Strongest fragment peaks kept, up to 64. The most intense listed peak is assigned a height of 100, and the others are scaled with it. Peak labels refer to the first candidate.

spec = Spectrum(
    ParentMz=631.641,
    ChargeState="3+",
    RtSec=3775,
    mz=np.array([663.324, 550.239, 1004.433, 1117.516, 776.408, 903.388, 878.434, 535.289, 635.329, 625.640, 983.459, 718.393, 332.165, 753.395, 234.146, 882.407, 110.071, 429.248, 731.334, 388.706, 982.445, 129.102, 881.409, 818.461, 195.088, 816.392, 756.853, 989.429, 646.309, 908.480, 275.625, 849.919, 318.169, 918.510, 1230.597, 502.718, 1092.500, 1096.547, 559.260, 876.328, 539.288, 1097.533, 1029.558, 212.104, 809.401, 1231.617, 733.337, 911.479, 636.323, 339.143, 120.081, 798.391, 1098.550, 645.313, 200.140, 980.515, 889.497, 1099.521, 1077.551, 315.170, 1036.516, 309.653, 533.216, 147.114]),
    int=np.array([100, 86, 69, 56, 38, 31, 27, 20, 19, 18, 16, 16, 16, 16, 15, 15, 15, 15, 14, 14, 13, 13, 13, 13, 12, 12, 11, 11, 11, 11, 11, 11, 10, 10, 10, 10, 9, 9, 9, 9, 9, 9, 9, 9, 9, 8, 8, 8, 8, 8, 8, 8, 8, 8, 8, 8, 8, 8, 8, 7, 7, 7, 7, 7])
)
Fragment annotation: 110.071 imm H, 120.081 imm F, 129.102 y1-H2O+, 147.114 y1+, 275.625 b4++, 332.165 b5++, 388.706 b6++, 502.718 y8++, 533.216 b4-NH3+, 550.239 b4+, 559.260 y9++, 625.640 p-H2O+++, 635.329 a5+, 645.313 b5-H2O+, 646.309 b5-NH3+, 663.324 b5+, 776.408 b6+, 809.401 b13++, 889.497 b7+, 1004.433 y8+, 1099.521 y9-H2O+, 1117.516 y9+, 1230.597 y10+
Possible peptides:
1) FMDRLLLSMVC[+57.0215]NHEK (uncertain, 60%)
2) FMDRLLSLMVC[+57.0215]NHEK (outside chance, 15%)
Two adjacent residues could be the other way round.
Neutral mass: 1891.901 Da

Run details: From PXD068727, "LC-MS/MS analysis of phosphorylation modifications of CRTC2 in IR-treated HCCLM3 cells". Sample species: Homo sapiens. The sample: strain: HCCLM3; material: cells; treatment: ionizing irradiation; extract: CRTC2 pull-down, tryptic digest. The peptides come from proteins digested with trypsin. The peptide ions were fragmented by HCD; the mass spectrometer was Orbitrap Eclipse.